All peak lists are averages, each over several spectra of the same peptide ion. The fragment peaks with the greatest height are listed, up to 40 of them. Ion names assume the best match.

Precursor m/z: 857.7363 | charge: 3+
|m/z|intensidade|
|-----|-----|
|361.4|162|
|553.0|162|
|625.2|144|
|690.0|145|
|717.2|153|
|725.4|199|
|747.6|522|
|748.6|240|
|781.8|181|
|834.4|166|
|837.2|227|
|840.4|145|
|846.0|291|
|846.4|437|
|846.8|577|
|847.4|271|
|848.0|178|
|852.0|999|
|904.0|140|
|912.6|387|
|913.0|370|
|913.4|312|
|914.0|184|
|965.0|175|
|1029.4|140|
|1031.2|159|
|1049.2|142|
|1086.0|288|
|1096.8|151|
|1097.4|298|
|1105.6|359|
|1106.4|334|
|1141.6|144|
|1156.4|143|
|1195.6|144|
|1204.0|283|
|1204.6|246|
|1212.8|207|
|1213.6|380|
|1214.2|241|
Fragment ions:
361.4	y_3
747.6	y_7
748.6	y_7+i
846.4	b_8
852.0	precursor-H2O(3+)
904.0	b_16-H2O(2+)
913.0	b_16(2+)
1029.4	y_18(2+)
1086.0	y_19(2+)
1105.6	y_10
1156.4	b_21(2+)
Candidate: GNTELESDEKYSLNEDGSELTIK 90%
Modified residues: none
Matched intensity: 36%
Backbone bonds with an ion: 7 of 22

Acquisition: The sample was obtained from Danio rerio. Tandem mass spectra were obtained by CID. Fragment masses are of low resolution, good to about 0.5 m/z.